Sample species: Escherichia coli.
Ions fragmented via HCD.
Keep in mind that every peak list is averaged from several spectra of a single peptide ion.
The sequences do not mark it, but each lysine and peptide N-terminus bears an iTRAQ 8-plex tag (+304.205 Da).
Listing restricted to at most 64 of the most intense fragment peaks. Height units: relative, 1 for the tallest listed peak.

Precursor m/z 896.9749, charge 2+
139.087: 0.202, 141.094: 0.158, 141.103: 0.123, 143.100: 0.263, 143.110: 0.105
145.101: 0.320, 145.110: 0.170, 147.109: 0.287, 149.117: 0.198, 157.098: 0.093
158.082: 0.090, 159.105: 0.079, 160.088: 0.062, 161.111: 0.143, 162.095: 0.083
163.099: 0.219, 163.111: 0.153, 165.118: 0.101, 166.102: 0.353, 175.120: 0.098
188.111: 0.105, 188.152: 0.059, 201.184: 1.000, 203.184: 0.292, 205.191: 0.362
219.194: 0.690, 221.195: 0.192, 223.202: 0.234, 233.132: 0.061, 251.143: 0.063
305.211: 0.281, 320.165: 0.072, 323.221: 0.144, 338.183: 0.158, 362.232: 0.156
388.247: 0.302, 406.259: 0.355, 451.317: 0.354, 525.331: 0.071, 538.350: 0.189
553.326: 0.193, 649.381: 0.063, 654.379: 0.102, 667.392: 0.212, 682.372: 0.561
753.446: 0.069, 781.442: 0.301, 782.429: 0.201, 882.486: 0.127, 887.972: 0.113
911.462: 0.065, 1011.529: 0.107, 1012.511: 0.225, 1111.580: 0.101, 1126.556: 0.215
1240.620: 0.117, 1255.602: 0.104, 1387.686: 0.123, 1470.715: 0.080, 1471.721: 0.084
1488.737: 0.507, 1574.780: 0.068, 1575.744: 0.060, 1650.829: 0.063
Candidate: TFEVTEDESK
Estimated confidence: very high, 99%
Modified residues: only the fixed ones
Elemental formula: C64[13C]14H125N17[15N]2O28
Monoisotopic mass: 1791.9352 Da
Explained intensity: 33%
Cleavages seen: 9 of 9
From protein: Leucine--tRNA ligase (leuS, P07813)
Position in protein: 23-32
Organism: Escherichia coli
Order taken from the database: none
Interpreted peaks:
139.087: 0.202 (n/a), 141.094: 0.158 (n/a), 141.103: 0.123 (n/a), 143.100: 0.263 (n/a), 143.110: 0.105 (n/a)
145.101: 0.320 (n/a), 145.110: 0.170 (n/a), 147.109: 0.287 (n/a), 149.117: 0.198 (n/a), 157.098: 0.093 (n/a)
158.082: 0.090 (n/a), 159.105: 0.079 (n/a), 160.088: 0.062 (n/a), 161.111: 0.143 (n/a), 162.095: 0.083 (n/a)
163.099: 0.219 (n/a), 163.111: 0.153 (n/a), 165.118: 0.101 (n/a), 166.102: 0.353 (n/a), 175.120: 0.098 (n/a)
188.111: 0.105 (n/a), 188.152: 0.059 (n/a), 201.184: 1.000 (n/a), 203.184: 0.292 (n/a), 205.191: 0.362 (n/a)
219.194: 0.690 (n/a), 221.195: 0.192 (n/a), 223.202: 0.234 (n/a), 233.132: 0.061 (n/a), 251.143: 0.063 (n/a)
305.211: 0.281 (intact tag), 320.165: 0.072 (n/a), 323.221: 0.144 (n/a), 338.183: 0.158 (n/a), 362.232: 0.156 (n/a)
388.247: 0.302 (n/a), 406.259: 0.355 (b1+), 451.317: 0.354 (y1+), 525.331: 0.071 (a2+), 538.350: 0.189 (y2+)
553.326: 0.193 (b2+), 649.381: 0.063 (y3-H2O+), 654.379: 0.102 (a3+), 667.392: 0.212 (y3+), 682.372: 0.561 (b3+)
753.446: 0.069 (a4+), 781.442: 0.301 (b4+), 782.429: 0.201 (n/a), 882.486: 0.127 (b5+), 887.972: 0.113 (parent-H2O++)
911.462: 0.065 (y5+), 1011.529: 0.107 (b6+), 1012.511: 0.225 (y6+), 1111.580: 0.101 (y7+), 1126.556: 0.215 (b7+)
1240.620: 0.117 (y8+), 1255.602: 0.104 (b8+), 1387.686: 0.123 (y9+), 1470.715: 0.080 (n/a), 1471.721: 0.084 (n/a)
1488.737: 0.507 (n/a), 1574.780: 0.068 (n/a), 1575.744: 0.060 (n/a), 1650.829: 0.063 (n/a)